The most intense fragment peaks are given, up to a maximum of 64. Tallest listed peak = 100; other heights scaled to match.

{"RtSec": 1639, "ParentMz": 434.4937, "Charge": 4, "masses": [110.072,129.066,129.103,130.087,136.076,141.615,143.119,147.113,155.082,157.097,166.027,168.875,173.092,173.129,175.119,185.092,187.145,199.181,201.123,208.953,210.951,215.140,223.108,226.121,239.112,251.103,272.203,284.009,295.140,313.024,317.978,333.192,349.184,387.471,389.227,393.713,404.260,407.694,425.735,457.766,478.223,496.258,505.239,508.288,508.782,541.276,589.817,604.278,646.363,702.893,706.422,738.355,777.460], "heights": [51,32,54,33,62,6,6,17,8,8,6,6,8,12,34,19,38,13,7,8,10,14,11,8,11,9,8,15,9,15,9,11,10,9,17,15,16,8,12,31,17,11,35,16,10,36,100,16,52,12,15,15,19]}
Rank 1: GATTLIYTHASSKTRK
ID confidence: 99%
Next best: -
Elemental formula: C75H127N23O24 | Calculated monoisotopic mass: 1733.9424 Da | Intensity explained: 58% | Backbone bonds with an ion: 10 of 15 | Protein match: Lipase member H (LIPH, Q8WWY8) | Protein positions: 111-126 | Taxon: Homo sapiens | Residues whose order the peaks leave open: G1-A2, S11-K13, T14-R15
Interpreted peaks:
  110.07 immonium H
  129.07 b2
  129.10 y1-H2O
  130.09 y1-NH3
  136.08 immonium Y
  147.11 y1
  155.08 internal AT-H2O
  173.09 internal AT
  187.15 internal TL-CO
  215.14 internal TL
  389.23 y7++
  404.26 y3
  457.77 y8++
  508.29 y9++
  589.82 y10++
  646.36 y11++
  702.89 y12++
  706.42 y6
  777.46 y7

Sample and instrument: Biological source: Homo sapiens. The proteins were cleaved with trypsin. Fragmentation was carried out by HCD.